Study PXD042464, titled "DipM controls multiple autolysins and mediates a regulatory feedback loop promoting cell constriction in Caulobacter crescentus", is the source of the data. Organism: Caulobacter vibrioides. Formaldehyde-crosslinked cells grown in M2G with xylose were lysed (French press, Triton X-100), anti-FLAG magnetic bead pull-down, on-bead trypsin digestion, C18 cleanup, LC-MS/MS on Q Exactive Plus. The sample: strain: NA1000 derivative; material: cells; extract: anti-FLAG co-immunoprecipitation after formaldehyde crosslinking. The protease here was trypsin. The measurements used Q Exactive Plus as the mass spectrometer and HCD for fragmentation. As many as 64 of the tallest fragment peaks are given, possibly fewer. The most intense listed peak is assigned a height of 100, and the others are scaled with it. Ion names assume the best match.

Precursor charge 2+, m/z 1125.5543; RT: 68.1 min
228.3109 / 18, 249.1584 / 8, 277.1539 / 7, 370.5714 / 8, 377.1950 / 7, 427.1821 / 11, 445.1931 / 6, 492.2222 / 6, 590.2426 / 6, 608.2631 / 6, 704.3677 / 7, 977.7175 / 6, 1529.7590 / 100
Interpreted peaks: 249.1584 a2, 277.1539 b2, 377.1950 y3, 445.1931 internal-IDDT, 492.2222 y4, 590.2426 b5-H2O, 704.3677 y6, 1529.7590 y14
Ranked matches:
1. YIDDTLPNAEETALLVDMAR, 90%
Theoretical neutral mass: 2249.0886 Da
Matched intensity: 75%
Backbone bonds with an ion: 5 of 19
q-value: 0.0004
Species: Caulobacter vibrioides
Precursor neutral mass: 2249.094 Da
Order not fixed by the main ion series: Y1-I2, D3-L6, P7-L14, L15-V16, M18-R20